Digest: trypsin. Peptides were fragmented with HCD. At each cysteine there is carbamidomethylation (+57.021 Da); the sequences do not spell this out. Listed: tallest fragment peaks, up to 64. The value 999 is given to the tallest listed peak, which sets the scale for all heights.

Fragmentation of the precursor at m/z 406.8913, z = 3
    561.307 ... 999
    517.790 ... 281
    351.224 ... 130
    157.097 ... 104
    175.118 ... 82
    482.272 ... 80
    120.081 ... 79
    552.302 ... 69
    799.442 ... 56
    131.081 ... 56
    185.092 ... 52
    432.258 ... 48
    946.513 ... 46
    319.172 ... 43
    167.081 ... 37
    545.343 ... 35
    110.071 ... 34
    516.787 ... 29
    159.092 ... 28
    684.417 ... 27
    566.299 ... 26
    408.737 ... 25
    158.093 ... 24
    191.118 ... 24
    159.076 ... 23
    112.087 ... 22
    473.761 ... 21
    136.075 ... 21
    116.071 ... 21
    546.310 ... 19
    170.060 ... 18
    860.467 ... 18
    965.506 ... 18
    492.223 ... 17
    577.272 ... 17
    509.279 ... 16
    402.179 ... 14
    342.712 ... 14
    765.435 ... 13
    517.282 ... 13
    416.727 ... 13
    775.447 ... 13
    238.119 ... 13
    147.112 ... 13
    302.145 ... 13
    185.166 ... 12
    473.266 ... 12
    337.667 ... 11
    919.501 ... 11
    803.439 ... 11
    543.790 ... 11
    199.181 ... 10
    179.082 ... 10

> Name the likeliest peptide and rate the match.
PSAFDRILGSR [99%]

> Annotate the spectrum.
imm R-NH3 112.087
imm F 120.081
internal SA-CO 131.081
a(2) 157.097
y(1)-NH3 158.093
internal SA 159.076
b(2)-H2O 167.081
y(1) 175.118
b(2) 185.092
b(3)-H2O 238.119
y(3)-NH3 302.145
y(3) 319.172
b(6)++ 337.667
y(6)-NH3++ 342.712
y(6)++ 351.224
y(7)++ 408.737
y(4) 432.258
y(8)-H2O++ 473.266
y(8)-NH3++ 473.761
y(8)++ 482.272
y(9)-NH3++ 509.279
y(9)++ 517.790
y(5) 545.343
y(10)-H2O++ 552.302
y(10)++ 561.307
y(6)-NH3 684.417
y(7)-NH3 799.442
y(8)-NH3 946.513